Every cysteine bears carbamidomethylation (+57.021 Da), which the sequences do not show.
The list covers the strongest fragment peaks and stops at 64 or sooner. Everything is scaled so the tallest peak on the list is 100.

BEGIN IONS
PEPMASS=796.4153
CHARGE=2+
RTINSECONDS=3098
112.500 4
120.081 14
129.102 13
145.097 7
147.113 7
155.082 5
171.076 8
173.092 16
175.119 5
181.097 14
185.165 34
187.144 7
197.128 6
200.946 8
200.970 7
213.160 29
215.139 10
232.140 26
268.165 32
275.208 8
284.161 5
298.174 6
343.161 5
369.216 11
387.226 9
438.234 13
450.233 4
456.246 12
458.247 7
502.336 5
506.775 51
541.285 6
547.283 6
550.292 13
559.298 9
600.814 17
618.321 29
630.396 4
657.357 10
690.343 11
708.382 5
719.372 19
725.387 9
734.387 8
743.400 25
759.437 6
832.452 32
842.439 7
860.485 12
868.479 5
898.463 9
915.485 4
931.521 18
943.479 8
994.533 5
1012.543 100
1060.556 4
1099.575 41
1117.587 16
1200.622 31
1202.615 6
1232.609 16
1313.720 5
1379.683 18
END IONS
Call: VLFDGEATEQNIKK [90%]
Formula: C70H114N18O24 | Theoretical neutral mass: 1590.8253 Da | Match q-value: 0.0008 | Source protein: Protein disulfide-isomerase (GEV33_011482, A0A8J6HC11) | Protein positions: 214-227 | Precursor neutral mass: 1590.816 Da | Stretches of unproven order: V1-L2, N11-I12
Annotation: y1 +K (147.113), y2 +K (275.208), y4 +NI (502.336), y5 +Q (630.396), y6 +E (759.437), y7 +T (860.485), y8 +A (931.521), y9 +E (1060.556), y10 +G (1117.587), y10++ (559.298), y11 +D (1232.609), y12 +F (1379.683), y12++ (690.343), b2 +VL (213.160), y1-H2O (129.102), y10-H2O (1099.575), y10-H2O++ (550.292), a2 (185.165), F immonium (120.081)

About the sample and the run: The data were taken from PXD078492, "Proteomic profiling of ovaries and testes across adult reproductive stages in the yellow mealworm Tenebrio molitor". The biological material was derived from Tenebrio molitor. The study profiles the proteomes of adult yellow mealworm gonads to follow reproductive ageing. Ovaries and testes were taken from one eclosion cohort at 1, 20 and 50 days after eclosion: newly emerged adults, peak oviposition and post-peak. Digestion protease: trypsin. Precursors were fragmented using HCD; instrument: Q Exactive HF.